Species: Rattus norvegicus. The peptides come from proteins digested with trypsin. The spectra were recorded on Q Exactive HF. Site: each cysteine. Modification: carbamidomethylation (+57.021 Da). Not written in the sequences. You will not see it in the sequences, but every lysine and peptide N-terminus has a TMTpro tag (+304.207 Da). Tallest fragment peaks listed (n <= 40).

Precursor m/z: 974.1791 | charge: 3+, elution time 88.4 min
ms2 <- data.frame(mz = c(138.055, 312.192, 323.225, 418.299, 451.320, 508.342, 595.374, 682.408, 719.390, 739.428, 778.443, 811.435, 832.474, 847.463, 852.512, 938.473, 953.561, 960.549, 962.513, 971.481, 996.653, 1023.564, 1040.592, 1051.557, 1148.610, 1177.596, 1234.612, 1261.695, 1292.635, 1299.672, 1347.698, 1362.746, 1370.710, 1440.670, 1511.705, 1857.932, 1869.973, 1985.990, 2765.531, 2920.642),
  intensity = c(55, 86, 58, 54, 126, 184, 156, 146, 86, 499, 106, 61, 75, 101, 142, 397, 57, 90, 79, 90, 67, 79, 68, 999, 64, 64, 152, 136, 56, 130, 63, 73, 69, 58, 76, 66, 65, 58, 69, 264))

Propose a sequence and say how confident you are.
LSSWCIPLTSTAGSDSTLGSSGK [confident, 99%]

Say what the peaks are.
{"451.320": "y(1)+", "508.342": "y(2)+", "595.374": "y(3)+", "682.408": "y(4)+", "739.428": "y(5)+", "852.512": "y(6)+", "953.561": "y(7)+", "1040.592": "y(8)+", "1299.672": "y(11)+", "1370.710": "y(12)+", "1869.973": "y(17)+", "418.299": "b(1)+", "778.443": "b(4)+", "938.473": "b(5)+", "1051.557": "b(6)+", "1148.610": "b(7)+", "1261.695": "b(8)+", "1362.746": "b(9)+", "1023.564": "y(8)-NH3+", "312.192": "int(PLT)"}

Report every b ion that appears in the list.
b1, b4, b5, b6, b7, b8 and b9.

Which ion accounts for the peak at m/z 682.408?
The m/z 682.408 peak is y(4)+, meaning the last 4 residues (SSGK), charge 1+.